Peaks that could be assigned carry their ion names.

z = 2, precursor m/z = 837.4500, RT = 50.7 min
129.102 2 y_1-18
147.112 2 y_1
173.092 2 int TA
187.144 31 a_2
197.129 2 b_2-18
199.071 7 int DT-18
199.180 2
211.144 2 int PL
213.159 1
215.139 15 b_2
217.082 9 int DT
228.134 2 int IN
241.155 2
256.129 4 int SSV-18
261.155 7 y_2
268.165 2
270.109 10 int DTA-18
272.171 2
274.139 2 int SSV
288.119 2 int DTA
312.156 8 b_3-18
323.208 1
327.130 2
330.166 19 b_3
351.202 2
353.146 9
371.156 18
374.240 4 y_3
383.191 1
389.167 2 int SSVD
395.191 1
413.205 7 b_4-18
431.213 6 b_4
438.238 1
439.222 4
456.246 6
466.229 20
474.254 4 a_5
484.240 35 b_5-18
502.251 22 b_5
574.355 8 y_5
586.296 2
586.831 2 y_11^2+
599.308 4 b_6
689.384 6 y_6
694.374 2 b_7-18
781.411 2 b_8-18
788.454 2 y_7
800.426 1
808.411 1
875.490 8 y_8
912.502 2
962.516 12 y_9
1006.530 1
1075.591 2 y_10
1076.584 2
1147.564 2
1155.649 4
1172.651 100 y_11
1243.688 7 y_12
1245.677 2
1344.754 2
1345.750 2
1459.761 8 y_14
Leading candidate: TIDTAPLSSVDSLINK, 99%
Modifications: none | Calculated mass: 1672.8883 Da | Explained intensity: 79% | Protein match: Cingulin (CGN, Q9P2M7) | Protein positions: 169-184 | Order not fixed by the main ion series: T1-I2, S12-L13

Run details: Organism of origin: Homo sapiens. Peptides were fragmented with HCD.